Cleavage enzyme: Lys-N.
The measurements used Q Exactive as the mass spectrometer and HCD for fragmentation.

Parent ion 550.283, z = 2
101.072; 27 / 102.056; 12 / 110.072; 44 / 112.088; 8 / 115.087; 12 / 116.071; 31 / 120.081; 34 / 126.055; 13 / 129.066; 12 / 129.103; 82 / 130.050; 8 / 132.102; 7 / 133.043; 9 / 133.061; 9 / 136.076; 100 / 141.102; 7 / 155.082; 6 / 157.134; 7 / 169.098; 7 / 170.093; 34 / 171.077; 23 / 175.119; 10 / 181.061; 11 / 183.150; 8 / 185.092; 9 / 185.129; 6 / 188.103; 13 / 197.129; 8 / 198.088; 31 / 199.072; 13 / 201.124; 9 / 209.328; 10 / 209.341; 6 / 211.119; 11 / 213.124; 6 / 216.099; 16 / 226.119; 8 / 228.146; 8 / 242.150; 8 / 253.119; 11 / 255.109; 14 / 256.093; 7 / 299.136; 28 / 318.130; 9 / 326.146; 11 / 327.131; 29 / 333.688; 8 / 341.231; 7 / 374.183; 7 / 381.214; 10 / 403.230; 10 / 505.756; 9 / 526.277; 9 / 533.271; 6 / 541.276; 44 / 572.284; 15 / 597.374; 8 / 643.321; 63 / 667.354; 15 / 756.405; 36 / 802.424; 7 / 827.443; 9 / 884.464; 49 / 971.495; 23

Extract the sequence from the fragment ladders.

With m/z 550.283 and charge 2+, the precursor has a neutral mass of 1098.551 Da.

We read the y series from the C-terminus, starting from water plus a proton (19.018):
y2 253.119: +234.101 = a gap that fits A + Y, or F + S, or H + P (order open)
y4 572.284: +319.165 = a gap that fits R + Y (order open)
y5 643.321: +71.037 = A
y6 756.405: +113.084 = L/I
y7 827.443: +71.038 = A
y8 884.464: +57.021 = G
y9 971.495: +87.031 = S
Mass difference, last y ion to MH+: 128.06 = Q

These steps get as far as QSGALA[gap 319.165][gap 234.101], leaving the gaps open. Each L may be isoleucine.

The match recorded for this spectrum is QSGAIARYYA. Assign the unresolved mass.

The gap of 319.165 is RY, calculated 319.164.
The gap of 234.101 is YA, calculated 234.100.
Calculated mass 1098.546 Da; observed 1098.551 Da.

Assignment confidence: 0.99
Peak identities:
- 101.072: a1
- 112.088: immonium R-NH3
- 129.066: GA internal
- 136.076: immonium Y
- 157.134: AI-CO internal
- 185.129: AI internal
- 188.103: a2
- 198.088: b2-H2O
- 199.072: b2-NH3
- 216.099: b2
- 228.146: AR internal
- 242.150: GAI internal
- 253.119: y2
- 255.109: b3-H2O
- 256.093: b3-NH3
- 326.146: b4-H2O
- 327.131: b4-NH3
- 333.688: b7-H2O²⁺
- 341.231: IAR internal
- 505.756: b9²⁺
- 541.276: prec-H2O²⁺
- 572.284: y4
- 643.321: y5
- 667.354: b7-NH3
- 756.405: y6
- 827.443: y7
- 884.464: y8
- 971.495: y9